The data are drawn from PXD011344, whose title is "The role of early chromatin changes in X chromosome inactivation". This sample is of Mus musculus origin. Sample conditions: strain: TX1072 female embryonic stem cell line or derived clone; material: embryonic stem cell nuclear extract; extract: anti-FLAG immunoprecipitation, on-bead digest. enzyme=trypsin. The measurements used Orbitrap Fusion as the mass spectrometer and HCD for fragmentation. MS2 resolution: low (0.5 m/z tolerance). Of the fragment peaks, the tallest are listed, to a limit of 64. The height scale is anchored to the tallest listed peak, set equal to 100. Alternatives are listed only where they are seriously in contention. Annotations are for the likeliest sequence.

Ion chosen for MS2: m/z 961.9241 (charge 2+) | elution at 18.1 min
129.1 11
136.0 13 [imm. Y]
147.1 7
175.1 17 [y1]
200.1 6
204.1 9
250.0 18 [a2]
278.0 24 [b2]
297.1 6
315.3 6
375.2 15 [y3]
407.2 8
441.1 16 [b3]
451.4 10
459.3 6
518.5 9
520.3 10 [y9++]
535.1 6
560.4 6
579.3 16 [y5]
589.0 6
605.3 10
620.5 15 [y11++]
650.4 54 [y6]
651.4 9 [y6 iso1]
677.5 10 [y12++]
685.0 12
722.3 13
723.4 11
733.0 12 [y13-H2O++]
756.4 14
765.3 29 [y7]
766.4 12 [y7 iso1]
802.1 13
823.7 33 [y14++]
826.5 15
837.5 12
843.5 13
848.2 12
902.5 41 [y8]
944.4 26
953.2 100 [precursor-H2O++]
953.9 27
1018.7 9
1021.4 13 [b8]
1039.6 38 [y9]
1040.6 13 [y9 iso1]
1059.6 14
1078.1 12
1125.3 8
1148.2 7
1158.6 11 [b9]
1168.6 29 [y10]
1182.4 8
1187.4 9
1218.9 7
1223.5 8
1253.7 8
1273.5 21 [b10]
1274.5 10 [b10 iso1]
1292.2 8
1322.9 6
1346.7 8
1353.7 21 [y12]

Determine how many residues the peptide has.
It contains 16 residues.

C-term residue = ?
Residue: arginine (R).

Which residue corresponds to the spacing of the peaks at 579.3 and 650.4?
Observed 71.1, residue mass 71.0, matched to alanine (A).

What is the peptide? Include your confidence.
{"NYYENAEHHDAGFSIR": "99%"}

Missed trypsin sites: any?
No missed cleavages.

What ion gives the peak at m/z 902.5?
The peak at m/z 902.5 is y8: the last 8 residues (HDAGFSIR), charge 1+.